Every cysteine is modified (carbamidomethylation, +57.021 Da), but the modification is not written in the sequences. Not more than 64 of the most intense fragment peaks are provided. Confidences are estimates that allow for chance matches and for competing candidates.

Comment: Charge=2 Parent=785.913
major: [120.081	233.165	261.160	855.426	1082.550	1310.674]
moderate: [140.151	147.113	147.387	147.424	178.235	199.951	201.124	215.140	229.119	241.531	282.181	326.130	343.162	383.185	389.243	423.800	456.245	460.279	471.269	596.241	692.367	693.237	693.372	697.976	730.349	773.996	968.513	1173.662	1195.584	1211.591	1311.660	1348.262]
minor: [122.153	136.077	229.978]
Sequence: FLVENIYTMAELK
Confidence: 99%
Modifications: none
Formula: C73H115N15O21S
Monoisotopic mass: 1569.8113 Da
Cleavages seen: 9 of 12
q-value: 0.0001
Protein match: Ribosome biogenesis protein BRX1 homolog (LOC113495473, A0A7E5VP27)
Residues: 130-142
Species: Trichoplusia ni
Residues the ladder does not order: F1-L2, T8-M9, E11-L12
Explained peaks: {"120.081": "immonium F", "136.077": "immonium Y", "147.113": "y1", "201.124": "VE-CO internal", "229.119": "VE internal", "233.165": "a2", "261.160": "b2", "343.162": "VEN internal", "389.243": "y3", "456.245": "LVEN internal", "460.279": "y4", "471.269": "b4-H2O", "692.367": "y6", "855.426": "y7", "968.513": "y8", "1082.550": "y9", "1211.591": "y10", "1310.674": "y11"}

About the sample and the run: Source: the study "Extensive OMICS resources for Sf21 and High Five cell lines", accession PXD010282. Species in the dataset: Spodoptera frugiperda and Trichoplusia ni. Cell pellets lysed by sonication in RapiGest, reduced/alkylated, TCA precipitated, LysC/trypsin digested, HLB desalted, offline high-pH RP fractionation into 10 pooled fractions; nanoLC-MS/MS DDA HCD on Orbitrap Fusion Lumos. The sample: strain: High Five; material: cells; extract: tryptic peptides, high pH reversed-phase prefractionated; method: MaxQuant Andromeda peak list, HCD FTMS. Enzyme used for proteolysis: trypsin. The peak lists were processed by MaxQuant, which moves fragments of known charge to their 1+ m/z.